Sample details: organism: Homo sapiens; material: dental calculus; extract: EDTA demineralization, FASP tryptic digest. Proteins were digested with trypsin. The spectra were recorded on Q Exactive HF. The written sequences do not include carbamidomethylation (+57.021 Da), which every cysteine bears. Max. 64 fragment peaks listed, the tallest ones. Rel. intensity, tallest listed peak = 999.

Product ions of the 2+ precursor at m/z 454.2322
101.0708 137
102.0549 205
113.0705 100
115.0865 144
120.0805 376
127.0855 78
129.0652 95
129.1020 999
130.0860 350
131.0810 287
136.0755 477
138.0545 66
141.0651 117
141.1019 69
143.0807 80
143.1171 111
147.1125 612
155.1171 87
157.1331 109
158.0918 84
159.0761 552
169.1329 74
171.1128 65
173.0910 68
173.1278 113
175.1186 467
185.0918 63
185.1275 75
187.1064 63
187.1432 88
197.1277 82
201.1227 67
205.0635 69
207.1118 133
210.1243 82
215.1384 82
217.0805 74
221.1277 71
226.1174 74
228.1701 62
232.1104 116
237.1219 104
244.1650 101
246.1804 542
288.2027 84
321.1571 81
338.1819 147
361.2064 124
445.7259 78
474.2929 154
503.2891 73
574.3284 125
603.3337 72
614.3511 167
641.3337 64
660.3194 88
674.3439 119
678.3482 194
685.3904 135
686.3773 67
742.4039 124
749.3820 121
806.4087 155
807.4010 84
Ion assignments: 147.1125 y1 +K | 246.1804 y2 +V | 361.2064 y3 +D | 474.2929 y4 +L | 678.3482 y6 +GM[Oxidation] | 749.3820 y7 +A | 806.4087 y8 +G | 159.0761 b2 +TG | 129.1020 y1-H2O | 130.0860 y1-NH3 | 228.1701 y2-H2O | 614.3511 y6-CH4SO | 685.3904 y7-CH4SO | 742.4039 y8-CH4SO | 141.0651 b2-H2O | 131.0810 a2
Candidate: TGAGM[Oxidation]LDVK - confident
Mods: oxidation on M5; Theoretical neutral mass: 906.4481 Da; Explained intensity: 46%; Backbone bonds with an ion: 7 of 8; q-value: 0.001; Measured neutral mass: 906.450 Da; Order not shown by the fragments: G4-M5